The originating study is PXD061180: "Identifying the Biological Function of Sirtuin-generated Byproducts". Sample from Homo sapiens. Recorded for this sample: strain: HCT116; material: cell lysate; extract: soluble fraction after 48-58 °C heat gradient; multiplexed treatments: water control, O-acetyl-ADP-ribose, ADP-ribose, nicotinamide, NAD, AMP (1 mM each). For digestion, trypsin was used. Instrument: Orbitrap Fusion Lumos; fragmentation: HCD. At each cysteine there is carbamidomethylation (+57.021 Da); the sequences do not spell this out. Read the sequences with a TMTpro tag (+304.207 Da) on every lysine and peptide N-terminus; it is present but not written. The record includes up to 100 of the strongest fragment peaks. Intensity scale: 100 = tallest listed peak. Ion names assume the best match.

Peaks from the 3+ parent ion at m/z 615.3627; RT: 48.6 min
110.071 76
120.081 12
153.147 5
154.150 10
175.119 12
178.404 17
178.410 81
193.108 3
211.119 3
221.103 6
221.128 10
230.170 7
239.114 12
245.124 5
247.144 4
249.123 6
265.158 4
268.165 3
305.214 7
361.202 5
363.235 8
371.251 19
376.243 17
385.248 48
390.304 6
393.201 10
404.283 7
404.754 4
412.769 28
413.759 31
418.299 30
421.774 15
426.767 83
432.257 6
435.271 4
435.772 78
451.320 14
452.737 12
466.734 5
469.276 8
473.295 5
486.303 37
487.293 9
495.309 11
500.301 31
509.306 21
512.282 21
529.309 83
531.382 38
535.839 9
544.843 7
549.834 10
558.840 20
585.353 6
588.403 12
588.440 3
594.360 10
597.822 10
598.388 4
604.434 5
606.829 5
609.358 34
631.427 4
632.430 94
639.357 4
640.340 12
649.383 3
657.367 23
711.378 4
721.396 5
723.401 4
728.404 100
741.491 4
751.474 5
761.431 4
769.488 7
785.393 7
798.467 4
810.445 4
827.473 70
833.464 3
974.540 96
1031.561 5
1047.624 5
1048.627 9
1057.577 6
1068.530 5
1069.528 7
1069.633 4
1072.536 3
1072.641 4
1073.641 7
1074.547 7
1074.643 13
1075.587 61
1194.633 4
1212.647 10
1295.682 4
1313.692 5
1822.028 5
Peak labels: 110.071 = imm(H) | 120.081 = imm(F) | 175.119 = y1 | 211.119 = internal TH-CO | 221.103 = internal TH-H2O | 221.128 = internal TF-CO | 239.114 = internal TH | 245.124 = y2-NH3 | 247.144 = internal FV | 249.123 = internal TF | 265.158 = y5++ | 268.165 = internal PGL | 305.214 = whole tag | 376.243 = b4-H2O++ | 385.248 = b4++ | 390.304 = a1 | 418.299 = b1 | 426.767 = b5-H2O++ | 432.257 = y4 | 435.772 = b5++ | 500.301 = b6-H2O++ | 509.306 = b6++ | 512.282 = y5-NH3 | 529.309 = y5 | 531.382 = b2 | 549.834 = b7-H2O++ | 558.840 = b7++ | 585.353 = b8-H2O++ | 594.360 = b8++ | 597.822 = y11-H2O++ | 604.434 = a3 | 606.829 = y11++ | 609.358 = precursor-H2O+++ | 632.430 = b3 | 639.357 = y6-H2O | 640.340 = y6-NH3 | 649.383 = b9-H2O++ | 657.367 = y6 | 711.378 = y7-NH3 | 728.404 = y7 | 741.491 = a4 | 751.474 = b4-H2O | 769.488 = b4 | 810.445 = y8-NH3 | 827.473 = y8 | 974.540 = y9 | 1057.577 = y10-H2O | 1075.587 = y10 | 1194.633 = y11-H2O | 1212.647 = y11 | 1295.682 = y12-H2O | 1313.692 = y12
Candidates:
* LLTHTFVAQPGLSR, very strong, 99%
Formula: C78[13C]7H139N21[15N]2O22; Monoisotopic mass: 1843.0641 Da; Precursor error: +1.2 ppm; Explained intensity: 71%; Backbone bonds with an ion: 11 of 13; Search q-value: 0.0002; From protein: Mitogen-activated protein kinase kinase kinase kinase 5 (MAP4K5, Q9Y4K4); Residues whose order the peaks leave open: G11-S13